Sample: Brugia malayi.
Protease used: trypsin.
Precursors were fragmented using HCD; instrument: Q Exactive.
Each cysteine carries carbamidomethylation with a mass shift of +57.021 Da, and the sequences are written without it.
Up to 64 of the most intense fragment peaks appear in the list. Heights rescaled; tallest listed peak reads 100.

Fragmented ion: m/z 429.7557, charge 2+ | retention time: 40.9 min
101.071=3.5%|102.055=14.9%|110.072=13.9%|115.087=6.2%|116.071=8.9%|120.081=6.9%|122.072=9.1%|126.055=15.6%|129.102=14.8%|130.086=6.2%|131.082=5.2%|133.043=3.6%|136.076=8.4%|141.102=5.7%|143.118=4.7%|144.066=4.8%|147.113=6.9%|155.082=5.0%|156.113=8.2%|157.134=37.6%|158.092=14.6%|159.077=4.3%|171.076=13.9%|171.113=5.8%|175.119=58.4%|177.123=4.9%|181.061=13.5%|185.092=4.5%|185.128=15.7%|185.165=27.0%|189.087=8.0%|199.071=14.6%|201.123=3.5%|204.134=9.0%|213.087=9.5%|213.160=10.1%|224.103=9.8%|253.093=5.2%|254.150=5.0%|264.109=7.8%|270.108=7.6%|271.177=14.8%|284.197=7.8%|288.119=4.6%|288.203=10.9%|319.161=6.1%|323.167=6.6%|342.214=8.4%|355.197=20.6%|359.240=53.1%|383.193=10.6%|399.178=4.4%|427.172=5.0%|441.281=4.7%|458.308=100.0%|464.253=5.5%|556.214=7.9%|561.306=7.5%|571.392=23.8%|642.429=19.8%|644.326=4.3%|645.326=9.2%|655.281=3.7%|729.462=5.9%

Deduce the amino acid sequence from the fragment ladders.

The 2+ precursor at m/z 429.7557 corresponds to a neutral mass of 857.497 Da.

Start at 19.018 (water plus a proton) and follow the y series from the C-terminus:
y1 175.119: +156.101 = R
y2 288.203: +113.084 = L/I
y3 359.240: +71.037 = A
y4 458.308: +99.068 = V
y5 571.392: +113.084 = L/I
y6 642.429: +71.037 = A
y7 729.462: +87.033 = S
The whole peptide (MH+) lies 129.04 above the last y ion, matching E

The matching sequence is ESAIVAIR, which has a calculated mass of 857.497 Da. The mass differences alone cannot distinguish L from I.

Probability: 99%
Interpreted peaks:
175.119 → y1
288.203 → y2
359.240 → y3
458.308 → y4
571.392 → y5
642.429 → y6
729.462 → y7
288.119 → b3
158.092 → y1-NH3
271.177 → y2-NH3
342.214 → y3-NH3
441.281 → y4-NH3
199.071 → b2-H2O
270.108 → b3-H2O
383.193 → b4-H2O
102.055 → a1
189.087 → a2
131.082 → int SA-CO
143.118 → int VA-CO
157.134 → int AI-CO
159.077 → int SA
171.113 → int VA
185.128 → int AI
185.165 → int IV-CO
213.160 → int IV
284.197 → int AIV